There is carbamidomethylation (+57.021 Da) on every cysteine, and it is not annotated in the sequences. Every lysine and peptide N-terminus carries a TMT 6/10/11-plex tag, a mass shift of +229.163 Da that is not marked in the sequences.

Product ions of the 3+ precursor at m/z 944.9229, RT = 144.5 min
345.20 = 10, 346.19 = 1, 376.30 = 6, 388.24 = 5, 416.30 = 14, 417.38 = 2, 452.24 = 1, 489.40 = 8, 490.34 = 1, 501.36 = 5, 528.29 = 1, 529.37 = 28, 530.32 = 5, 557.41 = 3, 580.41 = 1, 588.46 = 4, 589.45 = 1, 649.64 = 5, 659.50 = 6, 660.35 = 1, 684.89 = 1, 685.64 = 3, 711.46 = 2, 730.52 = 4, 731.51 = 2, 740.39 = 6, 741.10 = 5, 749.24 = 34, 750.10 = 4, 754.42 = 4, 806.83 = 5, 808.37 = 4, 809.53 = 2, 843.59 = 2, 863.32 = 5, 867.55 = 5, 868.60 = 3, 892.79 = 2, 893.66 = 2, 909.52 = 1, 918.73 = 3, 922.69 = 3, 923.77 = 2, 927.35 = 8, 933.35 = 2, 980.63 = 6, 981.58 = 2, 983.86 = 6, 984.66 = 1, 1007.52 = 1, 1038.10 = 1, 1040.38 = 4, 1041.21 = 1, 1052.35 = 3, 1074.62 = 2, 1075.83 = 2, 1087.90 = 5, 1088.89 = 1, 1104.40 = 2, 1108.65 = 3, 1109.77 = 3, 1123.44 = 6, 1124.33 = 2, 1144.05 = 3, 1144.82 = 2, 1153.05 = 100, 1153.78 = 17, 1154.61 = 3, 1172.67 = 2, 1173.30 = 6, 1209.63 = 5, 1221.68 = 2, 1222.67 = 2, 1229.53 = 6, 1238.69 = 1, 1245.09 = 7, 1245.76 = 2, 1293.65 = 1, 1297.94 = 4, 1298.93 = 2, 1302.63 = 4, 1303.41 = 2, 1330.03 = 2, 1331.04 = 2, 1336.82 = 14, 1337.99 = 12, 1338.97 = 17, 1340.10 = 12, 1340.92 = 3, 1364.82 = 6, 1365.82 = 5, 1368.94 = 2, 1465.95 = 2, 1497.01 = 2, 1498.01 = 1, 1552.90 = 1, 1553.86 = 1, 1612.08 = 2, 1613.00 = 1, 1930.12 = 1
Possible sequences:
1. DAIPQLIQLDQAKPLAAVLK (confidence 0.99)
Elemental formula: C122[13C]12H229N28[15N]3O34; Theoretical neutral mass: 2831.7457 Da; Error: +0.4 ppm; Bonds covered: 16 of 19; Source protein: Engulfment and cell motility protein 3 (ELMO3, Q96BJ8); Taxon: Homo sapiens; Measured neutral mass: 2831.747 Da; Residues the ladder does not order: P4-Q5, K13-L15
Peak labels: {"376.30": "y1 +K", "489.40": "y2 +L", "588.46": "y3 +V", "659.50": "y4 +A", "730.52": "y5 +A", "1297.94": "y8 +KPL", "649.64": "y8++", "1368.94": "y9 +A", "1497.01": "y10 +Q", "749.24": "y10++", "1612.08": "y11 +D", "863.32": "y12++ +L", "927.35": "y13++ +Q", "983.86": "y14++ +I", "1040.38": "y15++ +L", "1153.05": "y17++ +PQ", "1245.09": "y19++ +AI", "345.20": "b1 +D", "416.30": "b2 +A", "529.37": "b3 +I", "754.42": "b5 +PQ", "867.55": "b6 +L", "980.63": "b7 +I", "1108.65": "b8 +Q", "1336.82": "b10 +LD", "1052.35": "b15++", "1087.90": "b16++ +A", "1123.44": "b17++ +A", "1172.67": "b18++ +V", "1229.53": "b19++ +L", "922.69": "y7-H2O", "388.24": "a2", "501.36": "a3", "417.38": "b2 isotope", "490.34": "y2 isotope", "530.32": "b3 isotope", "589.45": "y3 isotope", "660.35": "y4 isotope", "731.51": "y5 isotope", "868.60": "b6 isotope", "981.58": "b7 isotope", "1298.93": "y8 isotope", "1337.99": "b10 isotope", "1498.01": "y10 isotope", "1613.00": "y11 isotope"}

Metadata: Source species: Homo sapiens. Conditions of this sample: fraction: 5. Proteolysis: trypsin. Fragment spectra were generated by CID and measured on Orbitrap Fusion Lumos. Low-resolution MS/MS; allow 0.5 m/z on fragment masses.